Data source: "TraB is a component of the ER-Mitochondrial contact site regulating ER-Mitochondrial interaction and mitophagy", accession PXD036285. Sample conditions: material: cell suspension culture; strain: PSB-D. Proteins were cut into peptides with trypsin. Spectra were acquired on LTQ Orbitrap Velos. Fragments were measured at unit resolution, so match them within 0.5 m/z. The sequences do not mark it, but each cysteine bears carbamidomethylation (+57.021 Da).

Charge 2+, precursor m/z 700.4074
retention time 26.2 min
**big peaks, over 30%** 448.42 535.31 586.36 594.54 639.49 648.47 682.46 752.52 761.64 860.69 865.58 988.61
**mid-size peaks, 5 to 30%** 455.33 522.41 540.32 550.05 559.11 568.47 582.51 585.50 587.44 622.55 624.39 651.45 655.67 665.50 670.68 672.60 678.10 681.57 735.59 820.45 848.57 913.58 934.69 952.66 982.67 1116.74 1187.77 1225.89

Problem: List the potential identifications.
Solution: VLAQQVILSCLR
Match confidence: 99%

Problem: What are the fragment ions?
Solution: 448.42 y3 | 535.31 y4 | 648.47 y5 | 761.64 y6 | 860.69 y7 | 988.61 y8 | 1116.74 y9 | 559.11 y9^2 | 1187.77 y10 | 594.54 y10^2 | 540.32 b5 | 639.49 b6 | 752.52 b7 | 865.58 b8 | 952.66 b9 | 1225.89 b11 | 522.41 b5-H2O | 622.55 b6-NH3 | 735.59 b7-NH3 | 848.57 b8-NH3 | 934.69 b9-H2O

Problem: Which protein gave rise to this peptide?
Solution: Exosome complex exonuclease (At5g25500, Q5XV34), residues 196 to 207 (not unique: other genes encoding it, 3).